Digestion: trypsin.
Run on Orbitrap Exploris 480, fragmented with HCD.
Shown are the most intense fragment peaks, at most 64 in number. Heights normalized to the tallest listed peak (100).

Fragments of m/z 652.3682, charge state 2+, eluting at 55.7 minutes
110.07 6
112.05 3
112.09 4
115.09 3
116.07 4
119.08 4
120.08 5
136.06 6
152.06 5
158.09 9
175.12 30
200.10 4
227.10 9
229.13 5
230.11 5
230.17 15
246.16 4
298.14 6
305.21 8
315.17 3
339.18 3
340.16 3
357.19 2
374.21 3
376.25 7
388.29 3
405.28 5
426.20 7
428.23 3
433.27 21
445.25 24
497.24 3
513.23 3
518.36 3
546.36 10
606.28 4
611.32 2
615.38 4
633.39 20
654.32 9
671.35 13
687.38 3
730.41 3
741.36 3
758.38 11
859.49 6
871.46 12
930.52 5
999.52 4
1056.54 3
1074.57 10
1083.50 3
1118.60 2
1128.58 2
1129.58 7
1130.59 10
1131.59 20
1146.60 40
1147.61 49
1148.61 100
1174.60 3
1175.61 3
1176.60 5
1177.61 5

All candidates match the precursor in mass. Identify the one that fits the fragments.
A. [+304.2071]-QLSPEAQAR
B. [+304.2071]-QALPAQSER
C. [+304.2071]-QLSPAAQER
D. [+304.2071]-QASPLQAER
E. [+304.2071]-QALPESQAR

(A)
b and y ion matches: 12 for A, 3 for B, 7 for C, 3 for D and 6 for E.

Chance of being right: 99%
Assignments: 112.09 [imm(R-NH3)], 158.09 [y1-NH3], 175.12 [y1], 229.13 [y2-NH3], 246.16 [y2], 298.14 [internal-PEA], 305.21 [cleaved tag], 357.19 [y3-NH3], 374.21 [y3], 405.28 [a1], 426.20 [internal-PEAQ], 428.23 [y4-NH3], 433.27 [b1], 445.25 [y4], 497.24 [internal-PEAQA], 518.36 [a2], 546.36 [b2], 615.38 [b3-H2O], 633.39 [b3], 654.32 [y6-NH3], 671.35 [y6], 741.36 [y7-NH3], 758.38 [y7], 859.49 [b5], 871.46 [y8], 930.52 [b6]